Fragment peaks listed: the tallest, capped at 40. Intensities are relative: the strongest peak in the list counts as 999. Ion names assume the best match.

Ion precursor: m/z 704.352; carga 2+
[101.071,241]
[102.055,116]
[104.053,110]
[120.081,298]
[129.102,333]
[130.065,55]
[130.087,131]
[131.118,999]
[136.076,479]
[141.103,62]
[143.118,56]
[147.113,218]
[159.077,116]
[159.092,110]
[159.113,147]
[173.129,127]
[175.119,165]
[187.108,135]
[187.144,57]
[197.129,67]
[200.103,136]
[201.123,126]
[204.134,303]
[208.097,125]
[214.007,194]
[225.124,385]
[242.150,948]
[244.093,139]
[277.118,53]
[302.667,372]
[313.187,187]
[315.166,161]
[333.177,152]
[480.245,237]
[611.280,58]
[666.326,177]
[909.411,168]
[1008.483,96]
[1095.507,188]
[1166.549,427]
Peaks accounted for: 147.11 = y1+; 204.13 = y2+; 333.18 = y3+; 480.25 = y4+; 666.33 = y5+; 909.41 = y7+; 1008.48 = y8+; 1095.51 = y9+; 1166.55 = y10+; 242.15 = b2+; 313.19 = b3+; 129.10 = y1-H2O+; 130.09 = y1-NH3+; 187.11 = y2-NH3+; 315.17 = y3-H2O+; 225.12 = b2-NH3+; 159.08 = int. AS; 200.10 = int. QA; 244.09 = int. NE; 277.12 = int. FE; 101.07 = immonium Q; 102.06 = immonium E; 120.08 = immonium F; 159.09 = immonium W
Best candidate: LQASVNEWFEGK [very high, 99%]
Mods: none; Formula: C64H94N16O20; Theoretical neutral mass: 1406.6830 Da; Explained intensity: 63%; Bonds covered: 9 of 11; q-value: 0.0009

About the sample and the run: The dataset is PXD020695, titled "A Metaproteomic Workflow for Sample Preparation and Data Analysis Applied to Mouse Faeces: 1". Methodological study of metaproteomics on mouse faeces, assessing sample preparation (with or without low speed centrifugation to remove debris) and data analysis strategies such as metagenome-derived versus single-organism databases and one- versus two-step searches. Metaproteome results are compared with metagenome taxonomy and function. Faecal microbial cells extracted in phosphate/Tween buffer, SDS lysis with bead beating, acetone/methanol precipitation, LysC/trypsin digestion, C18 StageTips; EASY-nLC 1200 with 20 cm C18 column, 113 min gradient, Q Exactive HF top-12 DDA with HCD. The digestion used trypsin. The instrument was Q Exactive HF, and the fragmentation method was HCD.